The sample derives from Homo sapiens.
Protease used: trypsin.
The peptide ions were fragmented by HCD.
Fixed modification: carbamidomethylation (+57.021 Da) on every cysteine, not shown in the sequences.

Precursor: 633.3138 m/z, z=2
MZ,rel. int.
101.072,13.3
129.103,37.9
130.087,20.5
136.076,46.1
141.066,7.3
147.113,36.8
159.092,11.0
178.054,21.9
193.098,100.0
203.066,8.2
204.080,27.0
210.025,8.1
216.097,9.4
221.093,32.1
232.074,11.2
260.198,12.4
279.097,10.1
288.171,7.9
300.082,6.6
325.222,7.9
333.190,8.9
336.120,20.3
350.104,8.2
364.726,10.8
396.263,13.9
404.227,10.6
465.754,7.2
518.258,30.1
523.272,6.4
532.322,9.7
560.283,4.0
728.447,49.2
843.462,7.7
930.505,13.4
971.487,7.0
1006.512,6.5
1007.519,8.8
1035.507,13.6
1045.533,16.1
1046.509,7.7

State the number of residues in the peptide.
The peptide is 11 residues long.

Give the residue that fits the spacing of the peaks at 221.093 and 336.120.
The residue mass of aspartate (D) is 115.027, which matches the gap of 115.027.

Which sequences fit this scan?
GYDSDPVKAWK
Posterior probability: 99%

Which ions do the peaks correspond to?
129.103 [y1-H2O], 130.087 [y1-NH3], 136.076 [Imm-Y], 147.113 [y1], 159.092 [Imm-W], 193.098 [a2], 203.066 [int DS], 221.093 [b2], 279.097 [int YD], 325.222 [int PVK], 333.190 [y2], 336.120 [b3], 364.726 [y6^2], 396.263 [int PVKA], 404.227 [y3], 465.754 [y8^2], 523.272 [y9^2], 532.322 [y4], 728.447 [y6], 843.462 [y7], 930.505 [y8], 1045.533 [y9]

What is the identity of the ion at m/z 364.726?
At m/z 364.726: y6^2, corresponding to the last 6 residues (PVKAWK), charge 2+.

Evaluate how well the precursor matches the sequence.
Calc. m/z 633.3117, error +3.4 ppm.

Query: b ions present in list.
b2 and b3.